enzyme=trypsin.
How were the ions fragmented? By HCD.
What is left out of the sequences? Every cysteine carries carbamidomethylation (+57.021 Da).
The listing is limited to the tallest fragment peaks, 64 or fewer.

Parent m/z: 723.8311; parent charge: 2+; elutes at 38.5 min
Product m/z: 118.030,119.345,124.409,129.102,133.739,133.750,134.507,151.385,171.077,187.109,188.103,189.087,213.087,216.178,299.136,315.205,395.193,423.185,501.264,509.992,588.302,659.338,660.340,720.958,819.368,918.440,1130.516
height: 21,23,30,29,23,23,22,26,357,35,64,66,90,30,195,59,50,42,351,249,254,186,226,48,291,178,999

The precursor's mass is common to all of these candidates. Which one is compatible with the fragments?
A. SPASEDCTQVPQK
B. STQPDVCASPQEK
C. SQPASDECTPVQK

B = STQPDVCASPQEK. Tally of matched b and y ions: 0 for A, 7 for B and 0 for C.

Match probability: 99%
Identified fragments: y4 at 501.264, y5 at 588.302, y6 at 659.338, y7 at 819.368, y8 at 918.440, y10 at 1130.516, b2 at 189.087, y1-H2O at 129.102, b2-H2O at 171.077, b3-H2O at 299.136, PD internal at 213.087